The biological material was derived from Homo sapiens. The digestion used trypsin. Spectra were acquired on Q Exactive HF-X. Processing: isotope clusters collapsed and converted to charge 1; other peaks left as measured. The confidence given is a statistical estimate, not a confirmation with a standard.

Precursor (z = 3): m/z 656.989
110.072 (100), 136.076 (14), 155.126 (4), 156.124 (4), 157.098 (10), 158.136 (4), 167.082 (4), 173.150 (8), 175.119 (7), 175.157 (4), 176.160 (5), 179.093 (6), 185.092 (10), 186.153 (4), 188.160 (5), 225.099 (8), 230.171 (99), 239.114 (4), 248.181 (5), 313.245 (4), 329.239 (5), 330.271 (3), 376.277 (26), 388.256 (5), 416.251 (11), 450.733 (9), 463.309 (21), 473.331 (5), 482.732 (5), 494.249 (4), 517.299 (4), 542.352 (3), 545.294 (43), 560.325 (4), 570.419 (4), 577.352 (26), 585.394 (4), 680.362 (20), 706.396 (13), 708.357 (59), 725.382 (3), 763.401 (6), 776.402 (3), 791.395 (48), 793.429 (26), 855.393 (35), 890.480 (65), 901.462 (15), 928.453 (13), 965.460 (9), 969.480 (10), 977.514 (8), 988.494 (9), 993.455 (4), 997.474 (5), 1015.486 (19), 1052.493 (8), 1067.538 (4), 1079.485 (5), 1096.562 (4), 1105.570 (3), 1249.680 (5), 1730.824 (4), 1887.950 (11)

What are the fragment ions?
376.277 y1
463.309 y2
577.352 y3
706.396 y4
793.429 y5
890.480 y6
977.514 y7
416.251 b1
545.294 b2
708.357 b3
855.393 b4
1079.485 b6
560.325 y3-NH3
776.402 y5-NH3
1096.562 y8-H2O
791.395 b4-CH4SO
928.453 b5-CH4SO
1015.486 b6-CH4SO
388.256 a1
517.299 a2
680.362 a3
157.098 internal SP-CO
167.082 internal SP-H2O
185.092 internal SP
225.099 internal HS
110.072 immonium H
136.076 immonium Y
230.171 whole tag

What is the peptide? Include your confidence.
(+229.16)-WEYM(+15.99)HSPSENSK(+229.16) (99%)